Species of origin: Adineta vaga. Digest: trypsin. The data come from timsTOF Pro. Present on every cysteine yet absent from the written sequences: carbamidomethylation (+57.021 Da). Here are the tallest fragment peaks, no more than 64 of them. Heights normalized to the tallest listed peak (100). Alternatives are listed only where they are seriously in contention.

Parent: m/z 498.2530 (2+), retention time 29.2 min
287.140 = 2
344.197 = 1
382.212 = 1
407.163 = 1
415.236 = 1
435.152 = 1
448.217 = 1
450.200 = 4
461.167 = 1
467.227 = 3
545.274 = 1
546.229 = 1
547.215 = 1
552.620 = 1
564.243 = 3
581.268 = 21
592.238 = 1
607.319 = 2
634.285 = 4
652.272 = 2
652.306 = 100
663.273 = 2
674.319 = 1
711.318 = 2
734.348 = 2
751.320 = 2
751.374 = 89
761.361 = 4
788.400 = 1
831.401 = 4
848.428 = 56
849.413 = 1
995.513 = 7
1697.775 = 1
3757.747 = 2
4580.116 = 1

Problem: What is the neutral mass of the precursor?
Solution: 994.491 Da, found by subtracting 1.00728 from the m/z and multiplying the difference by 2.

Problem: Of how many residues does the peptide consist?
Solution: It has 8 residues.

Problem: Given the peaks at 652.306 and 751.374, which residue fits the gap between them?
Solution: Measured gap 99.068 versus residue mass 99.068: a match to valine (V).

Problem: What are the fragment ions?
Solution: 344.197 [b3]; 415.236 [b4]; 564.243 [y4-NH3]; 581.268 [y4]; 652.306 [y5]; 674.319 [internal-PVAQYD]; 734.348 [y6-NH3]; 751.374 [y6]; 831.401 [y7-NH3]; 848.428 [y7]

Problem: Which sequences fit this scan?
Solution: FPVAQYDR - 0.98

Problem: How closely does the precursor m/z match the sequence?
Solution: By calculation the m/z is 498.2509, which means an error of +4.2 ppm.

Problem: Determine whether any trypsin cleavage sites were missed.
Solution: None.

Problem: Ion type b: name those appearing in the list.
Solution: b3 and b4.

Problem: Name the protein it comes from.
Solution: Peptidase S53 domain-containing protein (BJG266_LOCUS30673, A0A815BDW9, Adineta steineri), residues 80 to 87; it is shared, with other genes numbering 1.